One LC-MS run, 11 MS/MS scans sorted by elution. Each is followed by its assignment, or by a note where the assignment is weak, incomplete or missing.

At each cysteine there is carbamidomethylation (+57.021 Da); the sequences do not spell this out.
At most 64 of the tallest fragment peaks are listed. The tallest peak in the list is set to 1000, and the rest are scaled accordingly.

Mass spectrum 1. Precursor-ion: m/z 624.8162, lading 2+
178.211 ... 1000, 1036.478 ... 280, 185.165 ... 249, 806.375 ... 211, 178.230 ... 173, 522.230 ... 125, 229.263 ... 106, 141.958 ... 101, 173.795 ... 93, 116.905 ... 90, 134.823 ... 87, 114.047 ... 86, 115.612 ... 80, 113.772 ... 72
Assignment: LVTECEQK[GG]K
Confidence: 0.80
Runners-up: LVTECEQKK[GG] (prob. 0.10)
Protein match: GA-binding protein alpha chain (GABPA, Q06546)
Residues: 417-425
Organism: Homo sapiens
Assigned peaks for the leading candidate: 1036.478 y7+ | 185.165 a2+ | 806.375 y5+

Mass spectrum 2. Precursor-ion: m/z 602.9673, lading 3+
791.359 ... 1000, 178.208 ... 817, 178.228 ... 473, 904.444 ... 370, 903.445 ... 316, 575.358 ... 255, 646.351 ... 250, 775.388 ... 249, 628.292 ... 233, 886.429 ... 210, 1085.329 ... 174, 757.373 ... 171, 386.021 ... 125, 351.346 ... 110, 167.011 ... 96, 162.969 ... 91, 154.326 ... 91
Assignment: KPESEGYLQEEK[GG]QK
Confidence: 0.85
Runners-up: other (prob. 0.15)
Chemical formula: C77H123N21O29
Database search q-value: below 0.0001
Protein match: Centrosomal protein of 55 kDa (CEP55, Q53EZ4)
Residues: 222-235
Organism: Homo sapiens
Assigned peaks: 791.359 b7+ | 904.444 b8+ | 903.445 y6+ | 646.351 y4+ | 775.388 y5+ | 628.292 b6+ | 886.429 b8-H2O+ | 757.373 y5-H2O+

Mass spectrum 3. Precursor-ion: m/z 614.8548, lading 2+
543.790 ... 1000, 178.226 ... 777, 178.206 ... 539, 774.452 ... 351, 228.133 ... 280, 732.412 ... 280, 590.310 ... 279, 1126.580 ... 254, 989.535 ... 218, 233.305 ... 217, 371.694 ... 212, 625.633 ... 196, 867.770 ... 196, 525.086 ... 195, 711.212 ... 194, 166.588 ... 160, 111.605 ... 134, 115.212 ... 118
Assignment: INNLNK[GG]SALK
Confidence: 0.55
Runners-up: other (prob. 0.45)
Assigned peaks: 774.452 y6+ | 228.133 b2+

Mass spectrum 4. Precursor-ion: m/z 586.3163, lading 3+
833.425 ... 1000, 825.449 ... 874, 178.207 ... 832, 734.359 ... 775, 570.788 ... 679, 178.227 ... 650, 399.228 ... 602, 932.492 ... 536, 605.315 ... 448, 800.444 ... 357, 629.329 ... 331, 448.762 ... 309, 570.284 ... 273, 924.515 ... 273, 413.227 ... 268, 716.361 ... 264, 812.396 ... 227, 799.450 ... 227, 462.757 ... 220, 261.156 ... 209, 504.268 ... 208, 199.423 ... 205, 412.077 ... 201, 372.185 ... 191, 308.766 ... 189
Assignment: K[GG]EKEPVVVETVEEK
Confidence: 0.80
Runners-up: KEK[GG]EPVVVETVEEK (prob. 0.15)
Protein match: Large ribosomal subunit protein mL50 (MRPL50, Q8N5N7)
Residues: 32-45
Organism: Homo sapiens
Assigned peaks for the leading candidate: 833.425 y7+ | 825.449 b6+ | 734.359 y6+ | 932.492 y8+ | 605.315 y5+ | 629.329 b4+ | 924.515 b7+ | 413.227 b6++ | 462.757 b7++ | 504.268 y4+ | 372.185 b2+

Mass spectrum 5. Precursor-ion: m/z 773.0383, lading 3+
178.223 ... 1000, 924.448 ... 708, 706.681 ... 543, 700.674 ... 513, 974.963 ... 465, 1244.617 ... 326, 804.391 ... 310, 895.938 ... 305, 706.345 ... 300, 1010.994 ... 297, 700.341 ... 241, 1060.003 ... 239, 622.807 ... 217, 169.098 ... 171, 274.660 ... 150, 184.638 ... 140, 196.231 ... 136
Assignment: EAPATGPSPQHPQK[GG]MDGELGR
Confidence: 0.60
Runners-up: other (prob. 0.40)
Assigned peaks: 924.448 y16++ | 706.681 y19+++ isotope | 974.963 y17++ | 1244.617 y10+ | 895.938 y15++ | 706.345 y19+++ | 622.807 y10++

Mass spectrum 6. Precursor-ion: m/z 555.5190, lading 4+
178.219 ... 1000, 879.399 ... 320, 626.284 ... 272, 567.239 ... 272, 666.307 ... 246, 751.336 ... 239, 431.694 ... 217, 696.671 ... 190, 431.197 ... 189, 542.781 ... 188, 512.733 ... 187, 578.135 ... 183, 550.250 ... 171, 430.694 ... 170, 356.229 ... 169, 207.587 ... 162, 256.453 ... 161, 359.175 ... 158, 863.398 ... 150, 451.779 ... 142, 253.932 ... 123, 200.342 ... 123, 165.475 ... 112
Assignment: MK[GG]HEKTVDIYGHVTCMR
Confidence: 0.45
Runners-up: MKHEK[GG]TVDIYGHVTCMR (prob. 0.45)
Protein match: Receptor-type tyrosine-protein phosphatase F (PTPRF, P10586)
Residues: 1568-1584
Organism: Homo sapiens
Assigned peaks for the leading candidate: 626.284 y10++ | 567.239 y4+ | 666.307 y5+ | 696.671 y16+++ | 430.694 y7++

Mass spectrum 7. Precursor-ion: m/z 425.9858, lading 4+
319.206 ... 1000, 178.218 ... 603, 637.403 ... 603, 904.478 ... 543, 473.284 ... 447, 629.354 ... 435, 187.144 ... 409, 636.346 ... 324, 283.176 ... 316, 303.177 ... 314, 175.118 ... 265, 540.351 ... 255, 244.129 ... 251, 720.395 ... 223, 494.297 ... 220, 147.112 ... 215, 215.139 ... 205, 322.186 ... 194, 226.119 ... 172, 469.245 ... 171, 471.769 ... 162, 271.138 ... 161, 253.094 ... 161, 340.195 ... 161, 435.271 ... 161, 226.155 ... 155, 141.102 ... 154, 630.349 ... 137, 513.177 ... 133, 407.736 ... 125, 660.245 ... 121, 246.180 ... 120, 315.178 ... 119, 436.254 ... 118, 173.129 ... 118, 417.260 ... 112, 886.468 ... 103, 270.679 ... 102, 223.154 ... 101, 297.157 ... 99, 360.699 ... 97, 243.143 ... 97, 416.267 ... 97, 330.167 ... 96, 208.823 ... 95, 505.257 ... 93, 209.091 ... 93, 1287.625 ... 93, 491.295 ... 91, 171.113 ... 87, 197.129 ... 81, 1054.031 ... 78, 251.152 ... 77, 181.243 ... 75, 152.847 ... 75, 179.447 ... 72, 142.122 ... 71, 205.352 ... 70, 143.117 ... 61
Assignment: K[GG]PTLDKPSPETFVK
Confidence: 0.85
Runners-up: KPTLDK[GG]PSPETFVK (prob. 0.15)
Chemical formula: C77H125N19O24
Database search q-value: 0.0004
Protein match: Very-long-chain 3-oxoacyl-CoA reductase (HSD17B12, Q53GQ0)
Residues: 244-257
Organism: Homo sapiens
Assigned peaks for the leading candidate: 904.478 y8+ | 720.395 y6+ | 494.297 y4+ | 147.112 y1+ | 322.186 b2-H2O+ | 340.195 b2+ | 246.180 y2+ | 886.468 y8-H2O+ | 360.699 y6++ | 197.129 y3++

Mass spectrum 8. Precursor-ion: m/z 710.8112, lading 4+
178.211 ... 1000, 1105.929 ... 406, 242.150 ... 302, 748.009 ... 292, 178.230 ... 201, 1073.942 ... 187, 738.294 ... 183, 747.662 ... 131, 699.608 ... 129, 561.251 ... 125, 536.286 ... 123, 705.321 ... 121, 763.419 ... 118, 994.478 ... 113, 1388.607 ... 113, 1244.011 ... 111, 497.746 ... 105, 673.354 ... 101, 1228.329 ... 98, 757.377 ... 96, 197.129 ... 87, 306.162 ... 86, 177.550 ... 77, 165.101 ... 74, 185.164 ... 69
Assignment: AAVLFQPCGHMCACENCANLM[Oxidation]K[GG]K
Confidence: 0.55
Runners-up: other (prob. 0.45)
Assigned peaks: 1105.929 y17++ | 242.150 b3+ | 1073.942 y17-CH4SO++ | 536.286 y3+ | 763.419 y5+ | 994.478 y7+ | 497.746 y7++

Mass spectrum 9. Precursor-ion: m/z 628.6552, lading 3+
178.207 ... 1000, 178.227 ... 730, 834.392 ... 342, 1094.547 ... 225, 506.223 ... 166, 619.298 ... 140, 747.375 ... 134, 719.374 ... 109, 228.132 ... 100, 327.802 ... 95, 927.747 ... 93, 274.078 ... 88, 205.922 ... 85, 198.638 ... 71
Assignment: GIFETK[GG]FLSQIESDR
Confidence: 0.90
Chemical formula: C83H130N22O28
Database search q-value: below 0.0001
Assigned peaks: 834.392 y7+ | 1094.547 y9+ | 506.223 y4+ | 619.298 y5+ | 747.375 y6+ | 719.374 y11++

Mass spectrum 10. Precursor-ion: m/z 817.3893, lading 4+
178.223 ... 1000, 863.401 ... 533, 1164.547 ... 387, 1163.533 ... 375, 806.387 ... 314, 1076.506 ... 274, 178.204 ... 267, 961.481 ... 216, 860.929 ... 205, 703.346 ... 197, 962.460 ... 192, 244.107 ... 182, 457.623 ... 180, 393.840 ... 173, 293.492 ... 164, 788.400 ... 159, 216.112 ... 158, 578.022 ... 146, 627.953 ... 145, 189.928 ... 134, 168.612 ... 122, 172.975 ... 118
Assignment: GWFDAEGQALDGVSISDLK[GG]SGGVGGSNTNWK
Confidence: 0.90
Chemical formula: C141H212N40O50
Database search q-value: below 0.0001
Protein match: Replication protein A 70 kDa DNA-binding subunit (RPA1, P27694)
Residues: 413-443
Organism: Homo sapiens
Assigned peaks: 863.401 y8+ | 1163.533 y12+ | 806.387 y7+ | 1076.506 y11+ | 860.929 y16++ | 703.346 y13++ | 962.460 y9+ | 244.107 b2+ | 216.112 a2+

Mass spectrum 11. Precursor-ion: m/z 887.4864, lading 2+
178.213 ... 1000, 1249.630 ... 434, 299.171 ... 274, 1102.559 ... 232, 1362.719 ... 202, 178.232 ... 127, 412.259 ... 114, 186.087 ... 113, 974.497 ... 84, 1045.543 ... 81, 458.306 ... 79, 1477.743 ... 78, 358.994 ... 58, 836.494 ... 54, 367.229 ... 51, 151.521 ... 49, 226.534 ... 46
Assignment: GQLLIFGATNWDLIGR
Confidence: 0.99
Chemical formula: C82H128N22O22
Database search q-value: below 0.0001
Protein match: Protein RCC2 (RCC2, Q9P258)
Residues: 104-119
Organism: Homo sapiens
Assigned peaks: 1249.630 y11+ | 299.171 b3+ | 1102.559 y10+ | 1362.719 y12+ | 412.259 b4+ | 186.087 b2+ | 974.497 y8+ | 1045.543 y9+ | 458.306 y4+

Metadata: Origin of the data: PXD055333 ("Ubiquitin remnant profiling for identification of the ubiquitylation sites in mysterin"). Sampled organism(s): Homo sapiens. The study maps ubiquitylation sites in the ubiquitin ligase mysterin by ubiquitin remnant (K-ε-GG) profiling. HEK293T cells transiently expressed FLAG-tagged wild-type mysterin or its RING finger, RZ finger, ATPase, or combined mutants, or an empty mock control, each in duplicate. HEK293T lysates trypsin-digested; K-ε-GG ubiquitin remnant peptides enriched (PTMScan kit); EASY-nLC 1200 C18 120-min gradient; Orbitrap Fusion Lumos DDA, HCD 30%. Conditions of this sample: strain: HEK293T; material: cells; genotype: mysterin ATPase mutant (K2426A/K2775A) overexpression; extract: K-ε-GG ubiquitin remnant peptide enrichment. Proteins were digested with trypsin. Instrument used: Orbitrap Fusion Lumos. Fragmentation used: HCD.